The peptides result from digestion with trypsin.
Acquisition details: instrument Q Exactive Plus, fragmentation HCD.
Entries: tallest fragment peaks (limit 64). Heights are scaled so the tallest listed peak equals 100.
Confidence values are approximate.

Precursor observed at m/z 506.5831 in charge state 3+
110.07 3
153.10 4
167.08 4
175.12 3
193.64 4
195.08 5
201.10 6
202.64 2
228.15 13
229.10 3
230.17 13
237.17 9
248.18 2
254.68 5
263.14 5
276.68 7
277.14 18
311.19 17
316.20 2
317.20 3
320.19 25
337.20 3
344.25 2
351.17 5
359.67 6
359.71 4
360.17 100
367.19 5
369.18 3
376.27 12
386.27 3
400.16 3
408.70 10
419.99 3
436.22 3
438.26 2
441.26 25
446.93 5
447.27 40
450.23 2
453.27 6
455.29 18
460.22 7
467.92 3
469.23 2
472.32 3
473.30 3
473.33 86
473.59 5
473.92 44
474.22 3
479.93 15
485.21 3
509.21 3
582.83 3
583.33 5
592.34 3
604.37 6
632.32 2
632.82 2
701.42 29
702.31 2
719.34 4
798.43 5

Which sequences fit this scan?
(+229.16)-RS(+79.97)PS(+79.97)PMPK(+229.16) (high)

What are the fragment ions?
360.17	b4-H3PO4²⁺
473.33	y2
473.92	precursor-H3PO4³⁺
701.42	y4
277.14	b2²⁺
455.29	b2-H3PO4
230.17	cleaved tag
228.15	b2-H3PO4²⁺
376.27	y1
408.70	b5-H3PO4²⁺
237.17	y2²⁺
276.68	b3-H3PO4²⁺
201.10	internal PM-CO
604.37	y3
719.34	b4-H3PO4
193.64	b1²⁺
229.10	internal PM
386.27	b1
474.22	b6-H3PO4²⁺
400.16	b4-H2O²⁺

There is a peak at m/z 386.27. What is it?
m/z 386.27 is due to b1, that is, the first residue (R), charge 1+.

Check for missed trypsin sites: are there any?
It contains 1, located after R1.